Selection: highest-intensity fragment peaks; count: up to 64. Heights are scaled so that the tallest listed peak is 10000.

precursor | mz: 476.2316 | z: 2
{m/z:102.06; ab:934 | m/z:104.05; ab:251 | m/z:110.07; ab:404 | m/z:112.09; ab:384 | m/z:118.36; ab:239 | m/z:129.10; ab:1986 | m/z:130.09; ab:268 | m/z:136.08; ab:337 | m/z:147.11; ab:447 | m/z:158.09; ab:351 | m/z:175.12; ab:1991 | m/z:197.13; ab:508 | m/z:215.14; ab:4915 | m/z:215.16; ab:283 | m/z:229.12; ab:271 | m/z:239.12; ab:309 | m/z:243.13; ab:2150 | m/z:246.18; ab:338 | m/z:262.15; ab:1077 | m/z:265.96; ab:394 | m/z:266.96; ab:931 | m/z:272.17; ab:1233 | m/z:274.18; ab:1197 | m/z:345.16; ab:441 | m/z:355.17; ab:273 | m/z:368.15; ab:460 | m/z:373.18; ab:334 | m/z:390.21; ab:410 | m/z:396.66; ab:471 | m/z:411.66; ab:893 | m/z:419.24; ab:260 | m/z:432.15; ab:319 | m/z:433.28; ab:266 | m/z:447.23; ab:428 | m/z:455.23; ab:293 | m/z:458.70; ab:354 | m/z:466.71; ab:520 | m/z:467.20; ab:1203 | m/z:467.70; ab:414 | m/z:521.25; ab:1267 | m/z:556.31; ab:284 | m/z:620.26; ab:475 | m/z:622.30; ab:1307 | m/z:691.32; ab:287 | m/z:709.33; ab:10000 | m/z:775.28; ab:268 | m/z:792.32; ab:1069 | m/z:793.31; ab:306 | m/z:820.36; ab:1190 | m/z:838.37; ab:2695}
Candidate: LESTMQSR [almost certain, 99%]
Elemental formula: C37H66N12O15S; Calculated mass: 950.4491 Da; Precursor error: -0.5 ppm; Bond coverage: 7 of 7; Order taken from the database: none
Fragment assignments: 102.06 Imm-E | 104.05 Imm-M | 112.09 Imm-R-NH3 | 158.09 y1-NH3+ | 175.12 y1+ | 215.14 a2+ | 243.13 b2+ | 262.15 y2+ | 355.17 y6++ | 373.18 y3-NH3+ | 390.21 y3+ | 521.25 y4+ | 622.30 y5+ | 691.32 y6-H2O+ | 709.33 y6+ | 820.36 y7-H2O+ | 838.37 y7+

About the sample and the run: The proteins were cleaved with trypsin. The measurements were made on Q Exactive.